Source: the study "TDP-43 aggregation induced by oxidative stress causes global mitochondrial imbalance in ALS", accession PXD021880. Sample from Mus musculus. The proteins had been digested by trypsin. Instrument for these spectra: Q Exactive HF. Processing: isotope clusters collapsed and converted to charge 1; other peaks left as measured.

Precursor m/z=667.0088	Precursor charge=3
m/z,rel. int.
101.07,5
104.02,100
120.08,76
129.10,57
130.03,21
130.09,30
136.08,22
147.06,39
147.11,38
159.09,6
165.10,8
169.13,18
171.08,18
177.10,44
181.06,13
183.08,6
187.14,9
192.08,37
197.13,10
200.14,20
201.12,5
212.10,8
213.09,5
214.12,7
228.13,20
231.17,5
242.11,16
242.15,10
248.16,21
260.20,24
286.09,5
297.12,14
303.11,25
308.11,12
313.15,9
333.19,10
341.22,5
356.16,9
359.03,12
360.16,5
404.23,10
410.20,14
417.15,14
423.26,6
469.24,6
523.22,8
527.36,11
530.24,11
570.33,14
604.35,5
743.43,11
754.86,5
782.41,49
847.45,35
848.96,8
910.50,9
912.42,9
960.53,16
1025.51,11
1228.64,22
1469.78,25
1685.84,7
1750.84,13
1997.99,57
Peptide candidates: {"C(pam)QNILQGNFKPDFYLK": "likely, 75%"}
Precursor neutral mass: 1998.005 Da
Marked peaks: 147.11 [y1] | 260.20 [y2] | 423.26 [y3] | 570.33 [y4] | 782.41 [y6] | 910.50 [y7] | 1228.64 [y10] | 1469.78 [y12] | 848.96 [y14++] | 303.11 [b2] | 417.15 [b3] | 530.24 [b4] | 129.10 [y1-H2O] | 130.09 [y1-NH3] | 286.09 [b2-NH3] | 147.06 [a1] | 341.22 [internal NIL] | 360.16 [internal PDF] | 523.22 [internal PDFY] | 101.07 [imm(Q)] | 120.08 [imm(F)] | 136.08 [imm(Y)]